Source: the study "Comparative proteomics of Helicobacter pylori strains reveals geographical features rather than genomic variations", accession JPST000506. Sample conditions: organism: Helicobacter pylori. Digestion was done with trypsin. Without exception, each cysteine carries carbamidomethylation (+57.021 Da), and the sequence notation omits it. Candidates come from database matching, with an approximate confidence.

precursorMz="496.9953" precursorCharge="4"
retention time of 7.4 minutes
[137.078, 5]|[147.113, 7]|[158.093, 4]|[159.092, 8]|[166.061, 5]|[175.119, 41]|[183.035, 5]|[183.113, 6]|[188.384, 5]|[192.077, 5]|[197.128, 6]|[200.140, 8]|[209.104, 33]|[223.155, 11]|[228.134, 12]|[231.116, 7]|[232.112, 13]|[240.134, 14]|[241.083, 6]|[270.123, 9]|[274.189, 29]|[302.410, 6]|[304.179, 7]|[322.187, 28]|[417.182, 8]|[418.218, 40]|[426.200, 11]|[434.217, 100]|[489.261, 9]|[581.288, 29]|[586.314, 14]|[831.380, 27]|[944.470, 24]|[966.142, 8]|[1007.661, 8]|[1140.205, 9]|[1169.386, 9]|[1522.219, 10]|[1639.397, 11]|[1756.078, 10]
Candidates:
* EKGEEFLAHISYFCVR	90%
Intensity explained: 56% | Bonds covered: 6 of 15 | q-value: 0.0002 | Neutral mass: 1983.952 Da | Order taken from the database: E1-H9, S11-Y12
Ions assigned: {"y1": 175.119, "y2": 274.189, "y3": 434.217, "y4": 581.288, "y6": 831.380, "y7": 944.470, "y1-NH3": 158.093, "b2-H2O": 240.134, "b4-H2O": 426.200, "internal-AH": 209.104, "internal-LAH": 322.187}